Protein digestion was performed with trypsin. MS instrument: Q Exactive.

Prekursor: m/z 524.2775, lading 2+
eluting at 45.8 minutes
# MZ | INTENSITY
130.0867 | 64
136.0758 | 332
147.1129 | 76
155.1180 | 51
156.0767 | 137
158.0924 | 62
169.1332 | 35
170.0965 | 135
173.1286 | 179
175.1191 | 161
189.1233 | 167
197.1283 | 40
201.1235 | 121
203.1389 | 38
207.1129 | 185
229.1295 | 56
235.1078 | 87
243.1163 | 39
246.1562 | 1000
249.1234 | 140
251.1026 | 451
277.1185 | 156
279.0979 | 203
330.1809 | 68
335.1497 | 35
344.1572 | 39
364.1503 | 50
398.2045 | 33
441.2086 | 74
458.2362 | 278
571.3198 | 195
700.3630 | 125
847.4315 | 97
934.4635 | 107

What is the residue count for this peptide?
The peptide has 9 residues.

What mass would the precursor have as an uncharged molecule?
The neutral mass is 1046.540 Da, from (m/z − 1.00728) × 2.

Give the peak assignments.
158.0924 = y1-NH3; 173.1286 = a2; 175.1191 = y1; 201.1235 = b2; 207.1129 = internal SF-CO; 229.1295 = y2-NH3; 235.1078 = internal SF; 246.1562 = y2; 249.1234 = internal FE-CO; 277.1185 = internal FE; 330.1809 = b3-H2O; 344.1572 = y3-NH3; 364.1503 = internal SFE; 441.2086 = y4-NH3; 458.2362 = y4; 571.3198 = y5; 700.3630 = y6; 847.4315 = y7; 934.4635 = y8

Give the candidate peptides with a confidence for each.
LSFELPDAR [0.99]

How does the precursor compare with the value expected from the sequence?
Since the calculated m/z is 524.2771, the error works out to +0.8 ppm.

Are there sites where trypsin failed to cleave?
No missed cleavages.

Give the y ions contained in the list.
y1, y2, y4, y5, y6, y7 and y8.